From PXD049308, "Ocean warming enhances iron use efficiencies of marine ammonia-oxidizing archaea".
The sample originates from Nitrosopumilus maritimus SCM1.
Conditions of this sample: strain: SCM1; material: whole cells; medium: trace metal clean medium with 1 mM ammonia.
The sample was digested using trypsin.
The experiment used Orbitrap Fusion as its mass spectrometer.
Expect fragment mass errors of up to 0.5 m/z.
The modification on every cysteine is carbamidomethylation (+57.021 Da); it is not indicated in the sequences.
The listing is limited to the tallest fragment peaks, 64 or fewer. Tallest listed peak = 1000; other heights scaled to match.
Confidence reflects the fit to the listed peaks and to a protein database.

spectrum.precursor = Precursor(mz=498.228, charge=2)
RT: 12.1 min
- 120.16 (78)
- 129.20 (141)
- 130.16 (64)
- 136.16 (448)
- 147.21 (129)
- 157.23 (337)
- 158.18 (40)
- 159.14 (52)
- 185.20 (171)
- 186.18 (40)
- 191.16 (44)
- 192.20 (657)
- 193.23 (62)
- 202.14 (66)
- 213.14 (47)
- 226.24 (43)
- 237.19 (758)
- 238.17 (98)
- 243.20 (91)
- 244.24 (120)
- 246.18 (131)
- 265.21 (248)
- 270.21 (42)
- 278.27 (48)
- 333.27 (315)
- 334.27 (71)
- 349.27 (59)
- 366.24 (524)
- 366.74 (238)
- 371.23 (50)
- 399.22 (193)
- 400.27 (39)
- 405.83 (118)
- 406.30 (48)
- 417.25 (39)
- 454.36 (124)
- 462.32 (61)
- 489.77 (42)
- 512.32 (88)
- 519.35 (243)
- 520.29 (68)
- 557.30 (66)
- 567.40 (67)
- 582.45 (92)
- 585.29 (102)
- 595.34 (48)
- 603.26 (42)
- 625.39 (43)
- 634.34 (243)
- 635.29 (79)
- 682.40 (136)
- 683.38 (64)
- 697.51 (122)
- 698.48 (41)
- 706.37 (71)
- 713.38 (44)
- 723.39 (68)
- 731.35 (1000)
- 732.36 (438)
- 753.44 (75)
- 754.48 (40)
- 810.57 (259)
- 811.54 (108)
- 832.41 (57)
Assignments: 147.21 (y_1 +K); 333.27 (y_2 +W); 462.32 (y_3 +E); 519.35 (y_4 +G); 634.34 (y_5 +D); 731.35 (y_6 +P); 366.24 (y_6++); 832.41 (y_7 +T); 265.21 (b_2 +YT); 129.20 (y_1-H2O); 713.38 (y_6-H2O); 237.19 (a_2); 159.14 (W immonium); 520.29 (y_4 isotope); 732.36 (y_6 isotope)
Peptide matches: {"YTPDGEWK": 0.99}
Matched intensity: 45% | Bond coverage: 7 of 7 | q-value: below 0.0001 | Organism: Nitrosopumilus maritimus | Residues whose order the peaks leave open: none